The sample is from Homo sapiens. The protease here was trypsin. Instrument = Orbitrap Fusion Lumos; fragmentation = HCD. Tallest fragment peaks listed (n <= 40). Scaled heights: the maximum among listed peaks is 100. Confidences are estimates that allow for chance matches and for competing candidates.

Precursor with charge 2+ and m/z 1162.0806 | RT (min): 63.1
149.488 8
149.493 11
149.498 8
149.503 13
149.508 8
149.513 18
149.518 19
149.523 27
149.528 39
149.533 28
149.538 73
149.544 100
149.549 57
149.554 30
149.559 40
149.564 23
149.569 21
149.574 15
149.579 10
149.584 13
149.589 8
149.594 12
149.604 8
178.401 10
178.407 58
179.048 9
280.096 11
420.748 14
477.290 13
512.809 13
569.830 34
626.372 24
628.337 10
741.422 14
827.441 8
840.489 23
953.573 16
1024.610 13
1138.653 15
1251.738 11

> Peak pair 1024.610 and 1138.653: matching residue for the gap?
The spacing of 114.043 matches asparagine (N), whose residue mass is 114.043.

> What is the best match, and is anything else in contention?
{"(+304.21)-GHELVLANIAESDAGVYTC(+57.02)": "99%"}

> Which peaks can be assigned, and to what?
179.048 is y1 | 280.096 is y2 | 626.372 is b9++ | 628.337 is b3 | 741.422 is b4 | 827.441 is b13++ | 840.489 is b5 | 953.573 is b6 | 1024.610 is b7 | 1138.653 is b8 | 1251.738 is b9